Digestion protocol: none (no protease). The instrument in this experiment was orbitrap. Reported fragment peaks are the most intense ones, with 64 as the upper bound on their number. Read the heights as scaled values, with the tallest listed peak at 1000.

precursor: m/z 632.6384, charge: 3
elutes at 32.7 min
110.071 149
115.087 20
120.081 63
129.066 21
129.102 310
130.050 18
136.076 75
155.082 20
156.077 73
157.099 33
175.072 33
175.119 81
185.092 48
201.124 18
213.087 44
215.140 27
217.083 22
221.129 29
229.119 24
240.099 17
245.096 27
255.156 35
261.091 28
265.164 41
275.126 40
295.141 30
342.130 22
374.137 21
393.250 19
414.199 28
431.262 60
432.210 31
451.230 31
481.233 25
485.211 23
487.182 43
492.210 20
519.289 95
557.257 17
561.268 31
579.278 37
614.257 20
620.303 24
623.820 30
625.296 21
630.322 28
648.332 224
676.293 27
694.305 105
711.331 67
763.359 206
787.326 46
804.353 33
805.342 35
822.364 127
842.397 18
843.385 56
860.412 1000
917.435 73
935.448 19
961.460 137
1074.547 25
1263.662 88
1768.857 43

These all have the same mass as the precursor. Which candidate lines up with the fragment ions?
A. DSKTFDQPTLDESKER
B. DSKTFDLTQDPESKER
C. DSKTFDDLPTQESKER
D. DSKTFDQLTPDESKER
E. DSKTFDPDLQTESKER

(D)

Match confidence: high
Peak annotations:
imm. F 120.081
a2 175.072
y1 175.119
PD-CO internal 185.092
PD internal 213.087
LT internal 215.140
ES internal 217.083
PDE internal 342.130
b4-H2O 414.199
b4 432.210
y8 2+ 481.233
TFDQ internal 492.210
y4 519.289
PDESK internal 557.257
b5-H2O 561.268
b5 579.278
y5-H2O 630.322
y5 648.332
b6-H2O 676.293
b6 694.305
y6 763.359
b7-H2O 804.353
b7-NH3 805.342
b7 822.364
y7-H2O 842.397
y7-NH3 843.385
y7 860.412
b8-H2O 917.435
b8 935.448
y8 961.460
y9 1074.547